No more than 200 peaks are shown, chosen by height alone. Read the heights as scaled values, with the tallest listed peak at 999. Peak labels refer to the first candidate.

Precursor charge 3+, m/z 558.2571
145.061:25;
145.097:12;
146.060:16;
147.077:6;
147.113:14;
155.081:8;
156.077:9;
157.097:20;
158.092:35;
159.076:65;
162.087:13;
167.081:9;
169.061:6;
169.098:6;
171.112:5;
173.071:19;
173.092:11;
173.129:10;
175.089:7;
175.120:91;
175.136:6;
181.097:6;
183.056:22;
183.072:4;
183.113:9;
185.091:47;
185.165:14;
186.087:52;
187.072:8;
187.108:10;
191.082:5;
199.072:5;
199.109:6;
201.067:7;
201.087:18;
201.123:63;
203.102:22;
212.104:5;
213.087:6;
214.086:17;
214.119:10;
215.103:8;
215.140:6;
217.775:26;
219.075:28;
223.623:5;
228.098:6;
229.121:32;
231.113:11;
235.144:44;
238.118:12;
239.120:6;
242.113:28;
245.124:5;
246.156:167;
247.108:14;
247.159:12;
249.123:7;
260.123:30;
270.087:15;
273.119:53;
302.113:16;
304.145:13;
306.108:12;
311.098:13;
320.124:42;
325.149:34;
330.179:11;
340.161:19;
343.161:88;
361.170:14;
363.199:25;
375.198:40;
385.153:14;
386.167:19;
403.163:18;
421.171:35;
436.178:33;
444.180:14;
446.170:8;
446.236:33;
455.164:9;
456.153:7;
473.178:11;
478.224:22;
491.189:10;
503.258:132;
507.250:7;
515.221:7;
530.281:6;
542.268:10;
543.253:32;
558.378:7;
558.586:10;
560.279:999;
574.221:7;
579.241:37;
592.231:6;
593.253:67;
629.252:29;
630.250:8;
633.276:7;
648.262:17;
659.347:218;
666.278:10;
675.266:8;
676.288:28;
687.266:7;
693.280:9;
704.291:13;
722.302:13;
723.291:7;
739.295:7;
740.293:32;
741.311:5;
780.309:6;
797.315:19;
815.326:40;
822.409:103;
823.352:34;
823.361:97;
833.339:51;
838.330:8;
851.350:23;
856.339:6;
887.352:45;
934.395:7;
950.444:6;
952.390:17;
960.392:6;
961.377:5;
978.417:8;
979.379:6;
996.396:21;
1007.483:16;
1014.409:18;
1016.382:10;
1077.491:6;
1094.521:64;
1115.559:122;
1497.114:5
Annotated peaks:
ion	m/z
y1 +R	175.120
y3 +AE	375.198
y4 +Q	503.258
y5 +R	659.347
y5^2	330.179
b7	1014.409
y1-NH3	158.092
b7-H2O	996.396
b10-H2O^2	676.288
b11-NH3^2	741.311
Candidate: WREM(ox)EEHRQAER [80%]
Precursor neutral mass: 1671.749 Da

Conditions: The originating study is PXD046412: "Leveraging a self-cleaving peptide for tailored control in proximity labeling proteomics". The sample material stems from Homo sapiens. Protein cleavage by trypsin. MS used: Q Exactive HF. Processing: isotope clusters collapsed and converted to charge 1; other peaks left as measured.